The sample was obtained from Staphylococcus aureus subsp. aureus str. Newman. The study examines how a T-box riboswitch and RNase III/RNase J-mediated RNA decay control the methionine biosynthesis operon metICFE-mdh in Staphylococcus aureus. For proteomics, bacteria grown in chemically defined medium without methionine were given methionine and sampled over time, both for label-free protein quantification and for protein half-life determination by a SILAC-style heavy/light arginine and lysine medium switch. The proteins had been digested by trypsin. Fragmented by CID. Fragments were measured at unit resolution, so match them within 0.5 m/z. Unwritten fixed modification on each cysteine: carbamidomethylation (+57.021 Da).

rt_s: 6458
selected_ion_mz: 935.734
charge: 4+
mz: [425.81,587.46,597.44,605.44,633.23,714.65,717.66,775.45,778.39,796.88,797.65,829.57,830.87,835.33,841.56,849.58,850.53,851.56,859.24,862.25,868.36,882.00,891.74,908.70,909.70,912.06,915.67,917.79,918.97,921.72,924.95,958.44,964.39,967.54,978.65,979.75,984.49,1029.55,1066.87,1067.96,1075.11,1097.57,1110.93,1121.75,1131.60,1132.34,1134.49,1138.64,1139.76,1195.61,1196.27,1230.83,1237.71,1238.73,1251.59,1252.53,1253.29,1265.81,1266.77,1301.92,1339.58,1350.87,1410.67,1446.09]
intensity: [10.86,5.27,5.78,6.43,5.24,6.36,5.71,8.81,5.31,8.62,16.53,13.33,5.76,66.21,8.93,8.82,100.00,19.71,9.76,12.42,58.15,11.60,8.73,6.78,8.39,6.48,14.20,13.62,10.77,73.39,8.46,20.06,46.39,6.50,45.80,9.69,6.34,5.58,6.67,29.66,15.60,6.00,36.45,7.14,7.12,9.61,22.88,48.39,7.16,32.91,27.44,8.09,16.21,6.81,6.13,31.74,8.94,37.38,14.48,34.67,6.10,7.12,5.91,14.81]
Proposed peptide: DK[Label:13C(6)15N(2)]HPDADK[Label:13C(6)15N(2)]LSVLNVNVGNDTLQIVCGAPNVEAGQK[Label:13C(6)15N(2)]
Assignment confidence: strong
Next best: none
PTMs: a heavy SILAC label on K2, a heavy SILAC label on K8 and a heavy SILAC label on K35
Chemical formula: C139[13C]18H259N41[15N]6O55S
Calculated monoisotopic mass: 3738.9061 Da
Cleavages seen: 10 of 34
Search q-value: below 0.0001
Protein: Uncharacterized protein (NWMN_1635, A0A0H3KDC8)
Location: 102-136
Organism: Staphylococcus aureus
Measured neutral mass: 3738.907 Da
Interpreted peaks: 425.81 -> y8 2+ | 797.65 -> b22 3+ | 835.33 -> b23 3+ | 850.53 -> y8 | 851.56 -> y8 isotope | 868.36 -> b24 3+ | 921.72 -> y9 or b25 3+ | 964.39 -> b27 3+ | 978.65 -> y10 | 979.75 -> y10 isotope | 1067.96 -> b30 3+ | 1075.11 -> b20 2+ | 1110.93 -> b31 3+ | 1131.60 -> b21 2+ | 1134.49 -> b32 3+ | 1138.64 -> y11 | 1139.76 -> y11 isotope | 1195.61 -> b22 2+ | 1237.71 -> y12 | 1238.73 -> y12 isotope | 1252.53 -> b23 2+ | 1301.92 -> b24 2+ | 1350.87 -> y13 | 1446.09 -> b27 2+